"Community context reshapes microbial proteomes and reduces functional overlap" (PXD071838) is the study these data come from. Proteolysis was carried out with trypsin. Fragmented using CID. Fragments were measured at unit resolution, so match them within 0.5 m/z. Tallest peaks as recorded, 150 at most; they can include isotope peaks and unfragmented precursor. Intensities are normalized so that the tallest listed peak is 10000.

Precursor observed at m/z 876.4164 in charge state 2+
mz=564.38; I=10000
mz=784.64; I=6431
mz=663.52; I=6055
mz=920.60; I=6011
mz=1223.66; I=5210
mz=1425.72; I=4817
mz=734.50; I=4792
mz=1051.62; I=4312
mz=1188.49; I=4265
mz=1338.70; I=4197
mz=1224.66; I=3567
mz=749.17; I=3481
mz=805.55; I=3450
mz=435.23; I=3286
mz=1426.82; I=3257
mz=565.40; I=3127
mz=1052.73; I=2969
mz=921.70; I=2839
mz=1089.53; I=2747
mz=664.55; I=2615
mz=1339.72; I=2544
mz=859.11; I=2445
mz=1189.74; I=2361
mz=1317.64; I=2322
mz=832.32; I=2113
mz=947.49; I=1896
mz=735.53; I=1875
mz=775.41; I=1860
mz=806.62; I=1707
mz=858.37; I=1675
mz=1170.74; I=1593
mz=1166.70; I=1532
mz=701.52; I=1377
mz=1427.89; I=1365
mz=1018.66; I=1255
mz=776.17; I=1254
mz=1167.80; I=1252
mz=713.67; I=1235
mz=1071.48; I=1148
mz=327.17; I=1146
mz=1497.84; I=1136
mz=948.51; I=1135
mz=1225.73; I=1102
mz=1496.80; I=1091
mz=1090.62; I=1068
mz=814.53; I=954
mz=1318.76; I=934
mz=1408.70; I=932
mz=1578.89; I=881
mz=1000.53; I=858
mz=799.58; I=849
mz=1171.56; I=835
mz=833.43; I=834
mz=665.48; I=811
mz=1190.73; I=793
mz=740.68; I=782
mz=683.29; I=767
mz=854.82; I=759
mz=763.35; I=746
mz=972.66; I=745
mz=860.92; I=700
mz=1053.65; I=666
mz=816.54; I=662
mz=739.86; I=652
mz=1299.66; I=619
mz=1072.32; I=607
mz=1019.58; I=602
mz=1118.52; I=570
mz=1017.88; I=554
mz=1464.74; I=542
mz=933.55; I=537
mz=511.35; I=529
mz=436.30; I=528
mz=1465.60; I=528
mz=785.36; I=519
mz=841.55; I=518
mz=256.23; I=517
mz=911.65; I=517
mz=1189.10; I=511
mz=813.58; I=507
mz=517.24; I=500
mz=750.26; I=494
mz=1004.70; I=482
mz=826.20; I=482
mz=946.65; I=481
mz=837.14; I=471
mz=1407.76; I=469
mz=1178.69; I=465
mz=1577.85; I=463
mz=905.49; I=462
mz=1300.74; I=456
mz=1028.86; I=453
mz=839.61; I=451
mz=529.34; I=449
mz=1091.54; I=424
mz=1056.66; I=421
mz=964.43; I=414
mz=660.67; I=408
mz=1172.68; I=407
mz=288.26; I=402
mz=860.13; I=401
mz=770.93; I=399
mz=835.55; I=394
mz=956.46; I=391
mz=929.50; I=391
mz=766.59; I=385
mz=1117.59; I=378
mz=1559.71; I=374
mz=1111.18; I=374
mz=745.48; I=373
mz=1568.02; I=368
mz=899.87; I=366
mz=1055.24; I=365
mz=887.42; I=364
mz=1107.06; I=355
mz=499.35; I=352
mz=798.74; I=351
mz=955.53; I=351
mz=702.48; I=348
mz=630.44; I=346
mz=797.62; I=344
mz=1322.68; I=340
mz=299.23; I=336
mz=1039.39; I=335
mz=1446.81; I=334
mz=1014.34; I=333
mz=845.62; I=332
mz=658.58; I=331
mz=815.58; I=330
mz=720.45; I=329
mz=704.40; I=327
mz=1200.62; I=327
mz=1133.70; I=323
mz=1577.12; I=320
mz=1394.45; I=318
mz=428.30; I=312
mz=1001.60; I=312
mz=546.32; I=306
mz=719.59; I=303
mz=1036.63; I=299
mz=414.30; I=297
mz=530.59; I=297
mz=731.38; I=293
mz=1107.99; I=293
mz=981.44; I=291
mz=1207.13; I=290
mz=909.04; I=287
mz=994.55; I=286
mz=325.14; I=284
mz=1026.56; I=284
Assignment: ALAASDGDMDAAVEFLR
Match probability: 0.99
Precursor mass error: -0.8 ppm; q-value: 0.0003; Observed mass: 1750.818 Da; Order not shown by the fragments: A1-L2
Identified fragments: 256.23: b3, 288.26: y2, 299.23: a4, 327.17: b4, 414.30: b5, 435.23: y3, 436.30: y3 13C, 511.35: b6-H2O, 529.34: b6, 564.38: y4, 565.40: y4 13C, 663.52: y5, 664.55: y5 13C, 683.29: b8-H2O, 701.52: b8, 702.48: b8 13C, 713.67: y13^2, 734.50: y6, 735.53: y6 13C, 749.17: y14^2, 775.41: y15-H2O^2, 784.64: y15^2, 805.55: y7, 806.62: y7 13C, 832.32: b9 or y16-H2O^2, 920.60: y8, 921.70: y8 13C, 929.50: b10-H2O, 947.49: b10, 948.51: b10 13C, 1000.53: b11-H2O, 1001.60: b11-H2O 13C, 1051.62: y9, 1052.73: y9 13C, 1071.48: b12-H2O, 1072.32: b12-H2O 13C, 1089.53: b12, 1090.62: b12 13C, 1166.70: y10, 1167.80: y10 13C, 1188.49: b13, 1223.66: y11, 1224.66: y11 13C, 1299.66: b14-H2O, 1300.74: b14-H2O 13C, 1317.64: b14, 1318.76: b14 13C, 1338.70: y12, 1339.72: y12 13C, 1407.76: y13-H2O, 1408.70: y13-NH3, 1425.72: y13, 1426.82: y13 13C, 1464.74: b15, 1465.60: b15 13C, 1496.80: y14, 1497.84: y14 13C, 1559.71: b16-H2O, 1577.85: b16